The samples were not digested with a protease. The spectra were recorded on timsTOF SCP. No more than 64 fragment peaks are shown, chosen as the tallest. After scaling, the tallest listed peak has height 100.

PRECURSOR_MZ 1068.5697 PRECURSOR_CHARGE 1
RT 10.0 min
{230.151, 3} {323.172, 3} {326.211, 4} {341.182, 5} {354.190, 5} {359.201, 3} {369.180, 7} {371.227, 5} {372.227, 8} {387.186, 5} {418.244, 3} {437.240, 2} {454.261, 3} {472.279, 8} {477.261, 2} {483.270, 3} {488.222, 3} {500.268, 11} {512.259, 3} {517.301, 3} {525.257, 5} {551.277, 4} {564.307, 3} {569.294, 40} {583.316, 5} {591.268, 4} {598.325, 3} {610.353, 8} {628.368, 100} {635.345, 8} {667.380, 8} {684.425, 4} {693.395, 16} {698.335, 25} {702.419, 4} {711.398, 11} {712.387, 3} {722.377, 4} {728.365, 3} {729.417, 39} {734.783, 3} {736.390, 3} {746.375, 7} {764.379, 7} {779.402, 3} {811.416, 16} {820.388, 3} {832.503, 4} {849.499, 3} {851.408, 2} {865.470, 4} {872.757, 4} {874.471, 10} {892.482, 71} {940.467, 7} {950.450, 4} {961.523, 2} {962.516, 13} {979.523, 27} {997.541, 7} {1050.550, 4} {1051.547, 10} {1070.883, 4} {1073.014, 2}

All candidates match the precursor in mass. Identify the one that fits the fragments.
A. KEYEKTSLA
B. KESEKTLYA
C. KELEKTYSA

C.

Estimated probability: 0.99
Fragment ions: 569.294 (y5); 698.335 (y6); 811.416 (y7); 940.467 (y8); 371.227 (b3); 500.268 (b4); 628.368 (b5); 729.417 (b6); 892.482 (b7); 979.523 (b8); 551.277 (y5-H2O); 610.353 (b5-H2O); 711.398 (b6-H2O); 712.387 (b6-NH3); 874.471 (b7-H2O); 230.151 (a2); 472.279 (a4); 1050.550 (p-H2O); 1051.547 (p-NH3)